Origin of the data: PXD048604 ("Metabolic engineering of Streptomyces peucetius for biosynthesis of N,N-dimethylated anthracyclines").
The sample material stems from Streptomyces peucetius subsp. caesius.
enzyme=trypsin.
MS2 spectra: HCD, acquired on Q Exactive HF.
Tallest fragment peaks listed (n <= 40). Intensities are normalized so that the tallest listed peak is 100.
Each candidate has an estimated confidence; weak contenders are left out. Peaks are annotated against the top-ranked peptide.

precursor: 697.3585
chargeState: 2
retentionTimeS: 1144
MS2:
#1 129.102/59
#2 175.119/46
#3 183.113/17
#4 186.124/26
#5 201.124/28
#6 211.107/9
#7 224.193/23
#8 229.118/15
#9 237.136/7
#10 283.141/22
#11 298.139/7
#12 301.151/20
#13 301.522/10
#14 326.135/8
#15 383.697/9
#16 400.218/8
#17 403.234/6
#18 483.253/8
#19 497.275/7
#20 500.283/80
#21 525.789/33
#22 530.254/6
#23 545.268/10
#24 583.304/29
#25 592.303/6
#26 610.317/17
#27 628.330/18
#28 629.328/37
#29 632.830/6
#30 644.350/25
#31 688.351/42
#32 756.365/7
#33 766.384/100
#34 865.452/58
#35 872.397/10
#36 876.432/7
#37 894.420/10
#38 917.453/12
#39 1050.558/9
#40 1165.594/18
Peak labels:
175.119	y1
186.124	internal GK
201.124	a2
211.107	b2-H2O
229.118	b2
237.136	internal VH
301.151	internal DGK
326.135	b3-H2O
383.697	y6++
400.218	internal VDGK
403.234	y3
483.253	y4-NH3
497.275	y8++
500.283	y4
525.789	y9++
583.304	y10++
610.317	b6-H2O
628.330	b6
629.328	y5
632.830	y11++
688.351	precursor-H2O++
766.384	y6
865.452	y7
876.432	b8-H2O
894.420	b8
1050.558	y9
1165.594	y10
Peptide candidates:
1. EVDGKVHEPVER (very high)
PTMs: none
Elemental formula: C59H96N18O21
Theoretical neutral mass: 1392.6997 Da
Share of listed intensity explained: 75%
Bonds covered: 10 of 11
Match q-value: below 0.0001
Protein's organism: Streptomyces peucetius
Neutral mass: 1392.702 Da